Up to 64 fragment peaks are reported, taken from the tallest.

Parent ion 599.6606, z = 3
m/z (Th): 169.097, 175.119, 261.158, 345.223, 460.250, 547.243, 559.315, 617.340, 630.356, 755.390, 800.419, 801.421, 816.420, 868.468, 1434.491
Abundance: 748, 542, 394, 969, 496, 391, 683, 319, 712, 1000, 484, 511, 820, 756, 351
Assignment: NGHYVLALLDAAVDGLR, 99%
PTMs: none | Precursor error: +1.0 ppm | Cleavages seen: 8 of 16 | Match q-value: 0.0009 | From protein: 4-hydroxythreonine-4-phosphate dehydrogenase (pdxA, Q1LRA2) | Organism: Cupriavidus metallidurans | Measured neutral mass: 1795.960 Da | Residues the ladder does not order: N1-A7, D10-A11, G15-L16
Marked peaks: b7 = 755.390, y3 = 345.223, y8 = 816.420, b8 = 868.468, y6 = 630.356, y5 = 559.315, y1 = 175.119, y4 = 460.250

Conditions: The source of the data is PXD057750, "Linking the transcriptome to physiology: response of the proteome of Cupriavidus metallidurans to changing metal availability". The sample is from Cupriavidus metallidurans CH34. Sample details: medium: Tris-buffered mineral salt medium with sodium gluconate. The protease here was trypsin. The measurements used Orbitrap Exploris 480 as the mass spectrometer and HCD for fragmentation.